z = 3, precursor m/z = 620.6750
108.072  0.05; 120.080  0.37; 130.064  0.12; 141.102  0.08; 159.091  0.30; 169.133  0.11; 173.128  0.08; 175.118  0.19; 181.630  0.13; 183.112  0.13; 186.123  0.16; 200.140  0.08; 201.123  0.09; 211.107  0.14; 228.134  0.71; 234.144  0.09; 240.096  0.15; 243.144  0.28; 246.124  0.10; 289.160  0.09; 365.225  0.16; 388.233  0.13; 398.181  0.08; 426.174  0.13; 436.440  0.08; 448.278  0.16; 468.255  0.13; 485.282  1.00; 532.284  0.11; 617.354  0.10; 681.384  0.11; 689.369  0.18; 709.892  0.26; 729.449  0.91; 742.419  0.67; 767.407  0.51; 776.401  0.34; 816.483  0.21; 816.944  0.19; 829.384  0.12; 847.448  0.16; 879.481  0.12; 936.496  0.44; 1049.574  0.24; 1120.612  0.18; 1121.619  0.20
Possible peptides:
  INVN[+0.9840]GGAIAIGHPLGATGAR [fairly confident]
Chemical formula: C80H134N26O25
Calculated monoisotopic mass: 1859.0013 Da
Explained intensity: 41%
Protein: 3-ketoacyl-CoA thiolase 1, peroxisomal (KAT1, Q8LF48)
Precursor neutral mass: 1859.003 Da
Explained peaks: 175.118 (y1+); 200.140 (a2+); 211.107 (b2-NH3+); 228.134 (b2+); 532.284 (y6+); 617.354 (y13++); 681.384 (y15++); 709.892 (y16++); 742.419 (y8+); 767.407 (y17++); 816.944 (y18++); 879.481 (y9+); 936.496 (y10+); 1049.574 (y11+); 1120.612 (y12+); 1121.619 (y12+ 13C)

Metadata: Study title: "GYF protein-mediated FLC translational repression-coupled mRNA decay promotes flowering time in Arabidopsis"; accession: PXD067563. This sample is of Arabidopsis thaliana origin. Sample details: material: seedlings; time: 1 week old; genotype: gyf-1 complemented with pGYF1-GYF1-GFP; treatment: GFP-Trap pull-down; extract: GFP-Trap immunoprecipitate, on-bead digest. The proteins underwent trypsin digestion. Note that the data were acquired on Orbitrap Eclipse with HCD fragmentation.